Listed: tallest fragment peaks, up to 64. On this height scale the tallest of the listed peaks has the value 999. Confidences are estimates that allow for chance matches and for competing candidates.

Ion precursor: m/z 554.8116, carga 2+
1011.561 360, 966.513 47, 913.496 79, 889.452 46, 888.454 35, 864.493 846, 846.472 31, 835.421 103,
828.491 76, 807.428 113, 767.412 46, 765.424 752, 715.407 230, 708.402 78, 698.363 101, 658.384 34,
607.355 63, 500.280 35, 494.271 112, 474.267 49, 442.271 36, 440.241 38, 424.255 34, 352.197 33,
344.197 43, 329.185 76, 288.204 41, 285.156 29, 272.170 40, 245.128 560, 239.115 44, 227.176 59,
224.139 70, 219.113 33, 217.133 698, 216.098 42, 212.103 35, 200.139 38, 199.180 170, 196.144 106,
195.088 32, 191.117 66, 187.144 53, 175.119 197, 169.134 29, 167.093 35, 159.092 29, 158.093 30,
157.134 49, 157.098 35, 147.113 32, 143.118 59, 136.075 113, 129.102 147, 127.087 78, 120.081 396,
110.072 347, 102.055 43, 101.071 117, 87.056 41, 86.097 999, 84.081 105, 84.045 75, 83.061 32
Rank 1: PFVGTLTFAR (high)
Formula: C53H81N13O13; Precursor mass error: +0.9 ppm; Explained intensity: 63%; Bonds covered: 7 of 9; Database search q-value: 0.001; Neutral mass: 1107.609 Da; Peptide ends: one end was not made by the enzyme; Order taken from the database: T7-A9
Labelled peaks: 175.119 is y1 | 494.271 is y4 | 607.355 is y5 | 708.402 is y6 | 765.424 is y7 | 864.493 is y8 | 1011.561 is y9 | 245.128 is b2 | 344.197 is b3 | 158.093 is y1-NH3 | 217.133 is a2 | 129.102 is internal VG-CO | 157.098 is internal VG | 191.117 is internal FA-CO | 219.113 is internal FA | 86.097 is immonium L/I | 120.081 is immonium F

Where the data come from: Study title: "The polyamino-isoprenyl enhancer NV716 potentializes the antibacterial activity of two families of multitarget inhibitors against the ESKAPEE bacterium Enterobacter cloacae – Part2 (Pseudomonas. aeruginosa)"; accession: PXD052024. Biological source: Pseudomonas aeruginosa BWHPSA046. Experimental condition: strain: PAO1; material: total cell lysate; extract: streptavidin enrichment of desthiobiotin-clicked proteins. The peptides come from proteins digested with trypsin. Instrument used: Q Exactive Plus. Multiply charged fragments may be listed at their singly charged m/z, since the data were charge-deconvoluted.